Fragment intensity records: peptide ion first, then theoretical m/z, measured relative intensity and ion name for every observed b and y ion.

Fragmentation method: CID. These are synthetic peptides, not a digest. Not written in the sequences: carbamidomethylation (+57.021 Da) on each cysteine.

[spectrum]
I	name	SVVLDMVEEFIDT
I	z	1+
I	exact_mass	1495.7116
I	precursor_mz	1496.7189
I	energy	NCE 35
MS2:
(645.328, 2) <b6>|(744.396, 9) <b7>|(873.439, 8) <b8>|(1002.481, 26) <b9>|(1149.550, 83) <b10>|(1262.634, 100) <b11>|(1377.661, 36) <b12>

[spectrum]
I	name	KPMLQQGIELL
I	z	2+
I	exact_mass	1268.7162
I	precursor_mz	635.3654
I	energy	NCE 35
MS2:
(226.155, 2) <b2>|(245.186, 14) <y2>|(357.195, 7) <b3>|(374.229, 5) <y3>|(448.755, 4) <b8 2+>|(470.280, 15) <b4>|(487.313, 6) <y4>|(513.276, 30) <b9 2+>
(544.334, 4) <y5>|(569.818, 100) <b10 2+>|(598.338, 17) <b5>|(672.393, 6) <y6>|(726.397, 6) <b6>|(783.418, 3) <b7>|(800.451, 3) <y7>|(896.502, 22) <b8>
(913.535, 3) <y8>|(1025.545, 41) <b9>|(1044.576, 1) <y9>|(1138.629, 4) <b10>

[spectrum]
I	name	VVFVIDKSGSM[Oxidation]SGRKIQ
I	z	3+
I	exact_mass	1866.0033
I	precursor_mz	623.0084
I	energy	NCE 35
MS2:
(199.144, 4) <b2>|(301.193, 3) <y5 2+>|(346.213, 7) <b3>|(418.226, 2) <y7 2+>|(445.281, 4) <b4>|(490.253, 1) <y9 2+>|(533.769, 6) <y10 2+>|(590.308, 16) <b11 2+>
(597.817, 21) <y11 2+>|(601.378, 22) <y5>|(655.330, 15) <y12 2+>|(673.392, 2) <b6>|(688.410, 2) <y6>|(711.872, 40) <y13 2+>|(761.406, 27) <y14 2+>|(804.432, 8) <b15 2+>
(835.445, 100) <y7>|(860.974, 13) <b16 2+>|(884.475, 5) <y16 2+>

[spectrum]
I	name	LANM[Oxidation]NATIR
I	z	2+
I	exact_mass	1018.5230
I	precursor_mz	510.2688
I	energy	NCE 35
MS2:
(175.119, 8) <y1>|(185.128, 5) <b2>|(288.203, 7) <y2>|(299.171, 3) <b3>|(361.187, 3) <y6 2+>|(389.251, 21) <y3>|(418.208, 100) <y7 2+>|(446.207, 7) <b4>
(453.727, 24) <y8 2+>|(460.288, 9) <y4>|(560.250, 2) <b5>|(574.331, 18) <y5>|(631.287, 4) <b6>|(721.366, 9) <y6>|(732.334, 2) <b7>|(835.409, 25) <y7>
(845.419, 3) <b8>|(906.446, 4) <y8>

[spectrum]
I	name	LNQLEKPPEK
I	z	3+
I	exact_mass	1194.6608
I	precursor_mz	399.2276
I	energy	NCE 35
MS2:
(147.113, 8) <y1>|(187.108, 2) <y3 2+>|(228.134, 11) <b2>|(235.634, 9) <y4 2+>|(276.155, 2) <y2>|(356.193, 14) <b3>|(364.203, 14) <y6 2+>|(373.208, 9) <y3>
(412.237, 3) <b7 2+>|(420.745, 10) <y7 2+>|(460.764, 2) <b8 2+>|(469.277, 6) <b4>|(470.261, 28) <y4>|(484.774, 32) <y8 2+>|(525.285, 8) <b9 2+>|(541.796, 100) <y9 2+>
(598.320, 12) <b5>|(727.398, 3) <y6>|(840.483, 3) <y7>